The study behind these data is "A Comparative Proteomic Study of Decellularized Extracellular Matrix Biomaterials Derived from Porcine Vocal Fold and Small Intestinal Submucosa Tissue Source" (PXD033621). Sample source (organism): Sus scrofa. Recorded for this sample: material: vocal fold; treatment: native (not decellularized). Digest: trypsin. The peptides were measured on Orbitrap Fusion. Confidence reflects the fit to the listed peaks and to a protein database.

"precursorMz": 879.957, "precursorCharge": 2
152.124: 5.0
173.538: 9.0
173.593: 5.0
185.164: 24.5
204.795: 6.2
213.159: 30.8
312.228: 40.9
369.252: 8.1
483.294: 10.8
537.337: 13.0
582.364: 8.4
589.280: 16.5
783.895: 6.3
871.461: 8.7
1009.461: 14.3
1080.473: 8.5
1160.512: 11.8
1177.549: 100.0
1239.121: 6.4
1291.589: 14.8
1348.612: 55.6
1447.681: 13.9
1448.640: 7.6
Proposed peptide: VIVVGNPANTNC(+58.01)LTASK, 90%
Modifications: carboxymethylation on C12 | Share of listed intensity explained: 80% | Bond coverage: 6 of 16 | Precursor neutral mass: 1757.899 Da
Fragment matches:
152.124: 5.0 "unassigned"
173.538: 9.0 "unassigned"
173.593: 5.0 "unassigned"
185.164: 24.5 "a2"
204.795: 6.2 "unassigned"
213.159: 30.8 "b2"
312.228: 40.9 "b3"
369.252: 8.1 "internal IVVG"
483.294: 10.8 "unassigned"
537.337: 13.0 "unassigned"
582.364: 8.4 "b6"
589.280: 16.5 "y11^2+"
783.895: 6.3 "unassigned"
871.461: 8.7 "unassigned"
1009.461: 14.3 "y9"
1080.473: 8.5 "unassigned"
1160.512: 11.8 "y11-NH3"
1177.549: 100.0 "y11"
1239.121: 6.4 "unassigned"
1291.589: 14.8 "y12"
1348.612: 55.6 "y13"
1447.681: 13.9 "y14"
1448.640: 7.6 "unassigned"